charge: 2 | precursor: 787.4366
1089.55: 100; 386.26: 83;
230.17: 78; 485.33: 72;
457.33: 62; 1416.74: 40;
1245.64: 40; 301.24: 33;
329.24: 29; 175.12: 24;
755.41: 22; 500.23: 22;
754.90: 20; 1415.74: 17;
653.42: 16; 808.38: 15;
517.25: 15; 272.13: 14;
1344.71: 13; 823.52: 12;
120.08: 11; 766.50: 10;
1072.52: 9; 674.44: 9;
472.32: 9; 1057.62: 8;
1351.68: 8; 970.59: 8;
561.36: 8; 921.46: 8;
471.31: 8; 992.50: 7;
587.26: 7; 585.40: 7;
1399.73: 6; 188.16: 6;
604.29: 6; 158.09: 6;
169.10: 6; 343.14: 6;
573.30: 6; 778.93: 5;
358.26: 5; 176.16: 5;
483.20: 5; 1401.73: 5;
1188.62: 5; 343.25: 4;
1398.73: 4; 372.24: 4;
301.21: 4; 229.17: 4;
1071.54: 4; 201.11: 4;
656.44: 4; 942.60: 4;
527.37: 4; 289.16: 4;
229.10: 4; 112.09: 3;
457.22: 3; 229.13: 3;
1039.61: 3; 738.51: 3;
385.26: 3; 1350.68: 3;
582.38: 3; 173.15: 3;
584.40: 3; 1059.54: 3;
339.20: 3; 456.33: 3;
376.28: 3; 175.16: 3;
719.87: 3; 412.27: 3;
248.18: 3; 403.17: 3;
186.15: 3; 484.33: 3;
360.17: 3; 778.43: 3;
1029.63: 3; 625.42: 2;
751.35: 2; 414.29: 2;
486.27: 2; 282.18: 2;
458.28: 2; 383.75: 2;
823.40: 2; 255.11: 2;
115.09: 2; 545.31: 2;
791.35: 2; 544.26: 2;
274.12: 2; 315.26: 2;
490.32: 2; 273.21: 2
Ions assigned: y10 1089.55, b2 386.26, tag ion 230.17, b3 485.33, a3 457.33, y12 1245.64, a1 301.24, b1 329.24, y1 175.12, y4-17 500.23, b5 653.42, y7 808.38, y4 517.25, y2-17 272.13, b7 823.52, immonium F 120.08, b6 766.50, y10-17 1072.52, b9 1057.62, b8 970.59, y8 921.46, y9 992.50, y5-17 587.26, y5 604.29, y1-17 158.09, PA internal 169.10, PMN internal 343.14, PALGFS internal 573.30, precursor-17^2+ 778.93, a2 358.26, y11 1188.62, y10-18 1071.54, PM-28 internal 201.11, a8 942.60, y2 289.16, PM internal 229.10, immonium R-17 112.09, b9-18 1039.61, a6 738.51, b4 582.38, PALG internal 339.20, y3-17 403.17, precursor-18^2+ 778.43, a9 1029.63, a5 625.42, y6 751.35, PALGF internal 486.27, PAL internal 282.18, y7-17 791.35
Proposed peptides:
  (tmt)-VGVPALGFSPMNR 99%
Molecular formula: C68[13C]4H117N18[15N]O18S | Theoretical neutral mass: 1572.8649 Da | Error: -4.0 ppm | Cleavages seen: 11 of 12 | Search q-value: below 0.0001 | Protein: N-acyl-aliphatic-L-amino acid amidohydrolase (ACY1, F6R8T8) | Position in protein: 355-367 | Species: Equus caballus | Precursor neutral mass: 1572.859 Da | Stretches of unproven order: P10-M11

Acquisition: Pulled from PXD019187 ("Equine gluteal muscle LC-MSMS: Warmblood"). Organism: Equus caballus. Recorded for this sample: strain: Warmblood; material: gluteus medius muscle; mixed groups: myofibrillar myopathy and control horses in one TMT10 set; extract: RIPA buffer protein extract, tryptic peptides. Enzymatic digestion was performed using trypsin. The instrument was Q Exactive HF.